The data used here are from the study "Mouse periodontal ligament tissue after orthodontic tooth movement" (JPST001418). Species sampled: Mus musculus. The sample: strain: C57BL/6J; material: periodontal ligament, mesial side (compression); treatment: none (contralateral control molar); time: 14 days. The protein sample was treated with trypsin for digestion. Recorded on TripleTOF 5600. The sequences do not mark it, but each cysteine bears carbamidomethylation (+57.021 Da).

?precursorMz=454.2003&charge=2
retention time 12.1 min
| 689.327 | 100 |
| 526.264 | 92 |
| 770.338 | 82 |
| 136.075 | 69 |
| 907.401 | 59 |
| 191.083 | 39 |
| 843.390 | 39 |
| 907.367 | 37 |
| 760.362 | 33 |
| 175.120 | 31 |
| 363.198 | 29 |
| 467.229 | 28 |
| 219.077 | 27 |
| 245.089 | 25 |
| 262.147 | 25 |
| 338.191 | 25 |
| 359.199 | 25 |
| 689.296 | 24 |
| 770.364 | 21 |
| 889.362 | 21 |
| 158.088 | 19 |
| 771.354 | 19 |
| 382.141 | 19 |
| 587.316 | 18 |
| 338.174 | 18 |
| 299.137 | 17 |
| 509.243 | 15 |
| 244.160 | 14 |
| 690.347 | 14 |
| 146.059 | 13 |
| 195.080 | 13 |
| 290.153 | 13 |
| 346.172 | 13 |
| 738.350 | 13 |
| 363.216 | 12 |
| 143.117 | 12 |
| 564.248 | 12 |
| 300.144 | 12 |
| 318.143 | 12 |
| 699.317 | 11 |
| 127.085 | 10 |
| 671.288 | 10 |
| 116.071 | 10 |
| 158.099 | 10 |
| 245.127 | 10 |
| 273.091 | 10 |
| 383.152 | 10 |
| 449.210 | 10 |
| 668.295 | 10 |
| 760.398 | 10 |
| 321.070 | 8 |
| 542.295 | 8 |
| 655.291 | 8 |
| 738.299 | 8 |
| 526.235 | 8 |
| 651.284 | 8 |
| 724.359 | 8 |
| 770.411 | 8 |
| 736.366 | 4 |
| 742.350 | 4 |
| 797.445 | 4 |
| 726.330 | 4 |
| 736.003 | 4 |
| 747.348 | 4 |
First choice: M(ox)AYYTSR
Conf.: confident, 99%
Modifications: oxidation on M1; Molecular formula: C39H58N10O13S; Theoretical neutral mass: 906.3906 Da; Precursor error: -5.0 ppm; Observed mass: 906.386 Da
Peak assignments:
- 136.075: immonium Y
- 175.120: y1+
- 191.083: a2+
- 219.077: b2+
- 245.127: y2-NH3+
- 262.147: y2+
- 318.143: b3-CH4SO+
- 346.172: y3-NH3+
- 363.198: y3+
- 382.141: b3+
- 509.243: y4-NH3+
- 526.264: y4+
- 689.327: y5+
- 742.350: y6-H2O+
- 760.362: y6+
- 907.401: precursor+